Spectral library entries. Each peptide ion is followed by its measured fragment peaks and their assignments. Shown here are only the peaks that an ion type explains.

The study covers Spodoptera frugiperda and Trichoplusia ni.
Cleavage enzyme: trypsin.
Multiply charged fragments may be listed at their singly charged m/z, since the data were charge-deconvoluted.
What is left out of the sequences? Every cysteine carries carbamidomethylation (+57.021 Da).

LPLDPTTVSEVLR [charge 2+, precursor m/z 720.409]
175.119 2 [y1]
183.150 14 [a2]
211.144 13 [b2]
306.219 1 [b3-H2O]
324.229 2 [b3]
326.172 26 [PLD internal]
387.272 2 [y3]
439.256 15 [b4]
603.346 6 [y5]
702.415 5 [y6]
803.462 8 [y7]
904.512 8 [y8]
983.548 4 [y9-H2O]
1001.564 100 [y9]
1098.583 1 [y10-H2O]
1116.590 35 [y10]
1229.676 22 [y11]
1326.729 21 [y12]
1439.812 13 [precursor]
Match confidence: 0.99

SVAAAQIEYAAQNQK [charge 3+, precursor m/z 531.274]
136.076 37 [immonium Y]
159.113 96 [a2]
187.108 40 [b2]
200.104 17 [AQ internal]
258.144 13 [b3]
271.140 6 [AAQ internal]
342.178 11 [AAAQ internal]
382.209 8 [b5-H2O]
389.215 9 [y3]
500.246 7 [y4-NH3]
517.279 12 [y4]
528.281 12 [b6]
588.308 69 [y5]
641.370 7 [b7]
659.346 52 [y6]
822.413 100 [y7]
933.452 9 [b9]
951.453 53 [y8]
1064.556 14 [y9]
Match confidence: 0.99

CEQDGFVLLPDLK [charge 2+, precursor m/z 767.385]
120.080 3 [immonium F]
129.102 5 [y1-H2O]
133.043 9 [a1]
147.113 7 [y1]
213.087 10 [PD internal]
242.186 3 [y2-H2O]
244.094 3 [QD internal]
260.197 34 [y2]
262.086 26 [a2]
290.081 27 [b2]
304.166 3 [GFV internal]
320.123 3 [DGF internal]
326.171 14 [LPD internal]
375.224 7 [y3]
418.139 12 [b3]
419.192 7 [DGFV internal]
454.266 7 [y4-H2O]
472.277 100 [y4]
533.167 5 [b4]
585.362 25 [y5]
590.192 3 [b5]
698.444 26 [y6]
737.256 3 [b6]
797.512 14 [y7]
1001.608 18 [y9]
1116.632 20 [y10]
1227.673 5 [y11-NH3]
1244.686 11 [y11]
Match confidence: 0.99

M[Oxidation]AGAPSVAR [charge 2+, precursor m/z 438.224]
155.082 6 [b2-CH4SO]
158.093 4 [y1-NH3]
175.119 13 [y1]
191.085 44 [a2]
212.104 5 [b3-CH4SO]
219.080 37 [b2]
246.154 4 [y2]
265.160 13 [y5^2]
276.102 17 [b3]
406.225 5 [precursor-CH4SO^2]
432.257 16 [y4]
529.310 100 [y5]
600.348 15 [y6]
657.369 89 [y7]
728.415 11 [y8]
Match confidence: 0.99

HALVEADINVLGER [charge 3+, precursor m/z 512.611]
175.119 14 [y1]
187.072 7 [AD internal]
209.104 11 [b2]
322.189 8 [b3]
361.183 42 [y3]
421.256 19 [b4]
474.267 66 [y4]
550.300 22 [b5]
573.335 27 [y5]
621.335 13 [b6]
670.347 14 [y6-NH3]
687.379 60 [y6]
718.350 8 [b7-H2O]
736.363 100 [b7]
849.449 19 [b8]
963.493 24 [b9]
Match confidence: 0.99